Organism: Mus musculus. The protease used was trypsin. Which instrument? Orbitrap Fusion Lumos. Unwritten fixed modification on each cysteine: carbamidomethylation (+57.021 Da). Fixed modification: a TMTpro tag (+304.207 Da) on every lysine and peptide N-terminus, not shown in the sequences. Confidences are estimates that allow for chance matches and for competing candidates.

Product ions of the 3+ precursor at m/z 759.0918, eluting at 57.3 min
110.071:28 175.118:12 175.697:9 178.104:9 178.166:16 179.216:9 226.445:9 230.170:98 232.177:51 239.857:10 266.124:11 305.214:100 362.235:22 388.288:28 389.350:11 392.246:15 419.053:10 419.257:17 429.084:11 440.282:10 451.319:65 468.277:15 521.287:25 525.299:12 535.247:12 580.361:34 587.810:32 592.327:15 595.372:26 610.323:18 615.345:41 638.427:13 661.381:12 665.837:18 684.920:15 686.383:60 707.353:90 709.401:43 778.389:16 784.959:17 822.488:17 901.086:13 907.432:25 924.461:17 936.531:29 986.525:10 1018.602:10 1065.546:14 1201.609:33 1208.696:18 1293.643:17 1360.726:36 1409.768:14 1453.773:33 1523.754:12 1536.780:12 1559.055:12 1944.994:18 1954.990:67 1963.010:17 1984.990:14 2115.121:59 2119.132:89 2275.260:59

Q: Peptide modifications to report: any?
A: Negative.

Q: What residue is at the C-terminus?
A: Lysine [K].

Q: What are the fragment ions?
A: 305.214 -> cleaved tag | 392.246 -> b1 | 451.319 -> y1 | 521.287 -> b2 | 580.361 -> y2 | 592.327 -> b3 | 684.920 -> y6^2 | 707.353 -> b4 | 709.401 -> y3 | 778.389 -> b5 | 784.959 -> y8^2 | 822.488 -> y4 | 907.432 -> b6 | 936.531 -> y5 | 1453.773 -> b8 | 2275.260 -> precursor

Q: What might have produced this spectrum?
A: SEADAEKNLEEK (confidence 0.99)